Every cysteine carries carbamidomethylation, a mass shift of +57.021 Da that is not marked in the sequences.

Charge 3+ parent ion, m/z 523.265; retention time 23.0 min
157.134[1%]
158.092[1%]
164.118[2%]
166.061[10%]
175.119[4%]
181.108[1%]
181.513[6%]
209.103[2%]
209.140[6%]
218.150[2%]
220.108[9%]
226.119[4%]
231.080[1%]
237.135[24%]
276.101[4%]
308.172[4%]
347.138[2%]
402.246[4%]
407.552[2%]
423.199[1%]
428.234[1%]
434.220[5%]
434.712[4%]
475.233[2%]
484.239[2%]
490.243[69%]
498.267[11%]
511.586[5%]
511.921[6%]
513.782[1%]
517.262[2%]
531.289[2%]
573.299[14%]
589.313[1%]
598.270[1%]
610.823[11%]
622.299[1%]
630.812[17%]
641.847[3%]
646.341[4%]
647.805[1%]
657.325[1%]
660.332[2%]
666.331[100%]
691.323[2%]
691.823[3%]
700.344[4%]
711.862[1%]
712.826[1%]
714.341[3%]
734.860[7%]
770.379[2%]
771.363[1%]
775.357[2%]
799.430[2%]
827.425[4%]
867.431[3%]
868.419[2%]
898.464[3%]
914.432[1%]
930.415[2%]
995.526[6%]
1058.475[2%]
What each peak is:
mz,ion
158.092,y1-NH3
175.119,y1
181.108,int HA-CO
209.103,int HA
209.140,a2
237.135,b2
308.172,b3
402.246,y4
423.199,b4
490.243,y13 3+
517.262,parent-H2O 3+
531.289,y5
573.299,y10 2+
622.299,y11-NH3 2+
630.812,y11 2+
647.805,b12 2+
657.325,y12-H2O 2+
660.332,y6
666.331,y12 2+
734.860,y13 2+
775.357,y7
914.432,y8-NH3
Possible sequences:
- VHADTLRDEEAGVR	confident
Formula: C64H106N22O24 | Calculated mass: 1566.7750 Da | Intensity explained: 65% | Bond coverage: 10 of 13 | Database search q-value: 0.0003 | Protein match: procollagen-proline 4-dioxygenase (CHLRE_02g081600v5, A0A2K3E0K8) | Residues: 166-179 | Species: Chlamydomonas reinhardtii | Residues the ladder does not order: T5-R7, A11-G12

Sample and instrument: The sample originates from Chlamydomonas reinhardtii. Experimental condition: strain: CC-4422 (dhc1b-3, mt+); genotype: dhc1b-3 temperature-sensitive dynein-2 heavy chain mutant; material: cilia; treatment: 34 °C for 10 hours, in situ DSSO cross-linking; medium: Tris-acetate-phosphate (TAP); extract: DSSO cross-linked peptides, size exclusion chromatography fraction; fraction: SEC B12. Proteolytic enzyme: trypsin. What were the spectra measured on? Orbitrap Eclipse.